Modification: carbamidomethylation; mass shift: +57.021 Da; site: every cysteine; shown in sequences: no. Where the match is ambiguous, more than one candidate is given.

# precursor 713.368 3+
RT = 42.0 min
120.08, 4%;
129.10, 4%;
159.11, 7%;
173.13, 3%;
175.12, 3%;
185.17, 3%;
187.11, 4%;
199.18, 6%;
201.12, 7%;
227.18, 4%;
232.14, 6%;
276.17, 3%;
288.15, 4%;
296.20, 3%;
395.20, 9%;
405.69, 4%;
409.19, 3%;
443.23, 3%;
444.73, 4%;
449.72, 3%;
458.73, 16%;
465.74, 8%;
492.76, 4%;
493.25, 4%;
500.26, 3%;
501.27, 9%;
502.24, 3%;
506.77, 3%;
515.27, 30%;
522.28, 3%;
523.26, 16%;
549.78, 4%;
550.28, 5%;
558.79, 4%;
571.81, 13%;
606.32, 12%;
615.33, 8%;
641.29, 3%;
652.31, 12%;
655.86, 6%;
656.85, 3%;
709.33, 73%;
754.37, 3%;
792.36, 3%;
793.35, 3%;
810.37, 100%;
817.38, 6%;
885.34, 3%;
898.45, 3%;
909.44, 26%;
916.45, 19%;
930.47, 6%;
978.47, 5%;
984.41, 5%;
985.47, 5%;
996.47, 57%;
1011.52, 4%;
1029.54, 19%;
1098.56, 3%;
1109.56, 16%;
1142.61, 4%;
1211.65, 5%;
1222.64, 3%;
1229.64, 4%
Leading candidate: FKHSSTEVLLSVTGEQYGR
Probability correct: 0.99
Modified residues: none
Theoretical neutral mass: 2137.0804 Da
Organism: Homo sapiens
Residues whose order the peaks leave open: F1-K2, H3-S4, S5-E7
Peak labels: y7 at 810.37 | y6 at 709.33 | y9 at 996.47 | b9++ at 515.27 | y8 at 909.44 | b9 at 1029.54 | b8 at 916.45 | y10 at 1109.56 | y4 at 523.26 | b8++ at 458.73 | b10++ at 571.81 | y5 at 652.31 | b11-H2O++ at 606.32 | y3 at 395.20 | b11++ at 615.33 | internal SV-CO at 159.11 | internal LS at 201.12 | b7 at 817.38 | b12-H2O++ at 655.86 | internal LL-CO at 199.18 | y2 at 232.14 | b11-H2O at 1211.65 | y9-H2O at 978.47 | b10 at 1142.61 | b9-H2O at 1011.52 | y7++ at 405.69 | b11 at 1229.64 | internal SV at 187.11 | internal LL at 227.18 | internal SVT at 288.15 | immonium F at 120.08 | b7++ at 409.19 | b8-H2O at 898.45 | b2 at 276.17 | y7-NH3 at 793.35 | b4 at 500.26 | y1 at 175.12 | y11 at 1222.64 | y7-H2O at 792.36 | b8-H2O++ at 449.72 | internal LS-CO at 173.13

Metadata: In terms of species, the sample is from Homo sapiens. Protein cleavage by trypsin. Tandem mass spectra were obtained by HCD.